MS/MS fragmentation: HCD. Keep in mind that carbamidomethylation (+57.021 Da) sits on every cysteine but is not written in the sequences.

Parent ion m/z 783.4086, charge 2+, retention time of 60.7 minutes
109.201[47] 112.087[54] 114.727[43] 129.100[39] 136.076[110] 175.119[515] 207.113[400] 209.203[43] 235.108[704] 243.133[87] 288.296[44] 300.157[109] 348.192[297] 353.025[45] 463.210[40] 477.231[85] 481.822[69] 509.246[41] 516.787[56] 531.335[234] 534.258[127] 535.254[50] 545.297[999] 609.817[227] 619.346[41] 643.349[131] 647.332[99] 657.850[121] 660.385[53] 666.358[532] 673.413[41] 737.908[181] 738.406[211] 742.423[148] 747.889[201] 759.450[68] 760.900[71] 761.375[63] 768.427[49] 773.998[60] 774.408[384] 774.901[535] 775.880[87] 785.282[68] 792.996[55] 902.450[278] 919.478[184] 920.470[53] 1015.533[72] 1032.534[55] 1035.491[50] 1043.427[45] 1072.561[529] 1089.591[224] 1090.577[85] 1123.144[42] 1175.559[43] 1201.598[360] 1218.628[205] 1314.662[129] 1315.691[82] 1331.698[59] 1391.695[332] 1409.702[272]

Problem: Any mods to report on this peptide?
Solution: No modifications to list.

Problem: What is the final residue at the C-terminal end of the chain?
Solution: R = arginine.

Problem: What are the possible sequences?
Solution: AYLEGLCVESLRR (high, 99%)

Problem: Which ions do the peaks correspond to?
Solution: 545.297 is y9++ | 235.108 is b2 | 774.901 is precursor-NH3++ | 666.358 is y11++ | 1072.561 is y9-NH3 | 175.119 is y1 | 207.113 is a2 | 774.408 is precursor-H2O++ | 1201.598 is y10-NH3 | 1391.695 is b12 | 348.192 is b3 | 902.450 is y7-NH3 | 531.335 is y4 | 609.817 is y10++ | 1089.591 is y9 | 1218.628 is y10 | 747.889 is y12++ | 919.478 is y7 | 742.423 is y6-NH3 | 643.349 is y5-NH3 | 534.258 is b5 | 657.850 is y11-NH3++ | 136.076 is immonium Y | 300.157 is int. LEG | 647.332 is b6 | 243.133 is int. LE | 477.231 is b4 | 1015.533 is y8-NH3 | 759.450 is y6 | 1331.698 is y11 | 516.787 is y8++ | 112.087 is immonium R-NH3 | 660.385 is y5 | 1035.491 is b9 | 619.346 is a6